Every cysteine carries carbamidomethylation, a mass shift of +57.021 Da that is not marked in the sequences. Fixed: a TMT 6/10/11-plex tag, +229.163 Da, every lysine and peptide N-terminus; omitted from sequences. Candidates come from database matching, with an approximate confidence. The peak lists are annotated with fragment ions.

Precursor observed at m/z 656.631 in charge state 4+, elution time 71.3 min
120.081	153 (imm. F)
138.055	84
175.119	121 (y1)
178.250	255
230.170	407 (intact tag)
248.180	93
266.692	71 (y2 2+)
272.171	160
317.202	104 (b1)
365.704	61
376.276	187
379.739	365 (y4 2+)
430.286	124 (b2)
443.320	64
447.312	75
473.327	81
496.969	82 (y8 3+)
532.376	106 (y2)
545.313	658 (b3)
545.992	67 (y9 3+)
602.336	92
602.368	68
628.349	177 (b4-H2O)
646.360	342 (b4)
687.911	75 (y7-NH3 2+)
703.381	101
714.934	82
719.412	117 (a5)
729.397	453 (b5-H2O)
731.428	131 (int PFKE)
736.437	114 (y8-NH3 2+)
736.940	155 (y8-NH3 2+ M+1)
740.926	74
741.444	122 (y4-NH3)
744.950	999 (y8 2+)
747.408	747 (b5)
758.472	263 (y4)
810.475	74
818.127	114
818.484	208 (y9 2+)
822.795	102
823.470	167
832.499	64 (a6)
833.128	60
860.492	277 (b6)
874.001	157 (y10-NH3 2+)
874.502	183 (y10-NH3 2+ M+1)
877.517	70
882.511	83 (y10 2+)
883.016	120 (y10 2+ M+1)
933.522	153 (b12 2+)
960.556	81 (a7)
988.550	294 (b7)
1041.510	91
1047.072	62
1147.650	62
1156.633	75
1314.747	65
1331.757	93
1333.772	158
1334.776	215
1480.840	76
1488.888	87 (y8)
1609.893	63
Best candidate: SLDTTLQFPFKEPEKR [firm, 99%]
PTMs: only the fixed ones
Monoisotopic mass: 2622.4990 Da
Explained intensity: 72%
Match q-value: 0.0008
Taxon: Homo sapiens
Neutral mass: 2622.495 Da
Order not fixed by the main ion series: P9-E12, P13-E14

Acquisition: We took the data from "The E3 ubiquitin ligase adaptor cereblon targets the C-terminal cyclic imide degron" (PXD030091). Species in the dataset: Homo sapiens and Bos taurus. Sample details: strain: MM.1S; material: cells. Proteins were digested with trypsin. Acquisition details: instrument Orbitrap Fusion Lumos, fragmentation HCD.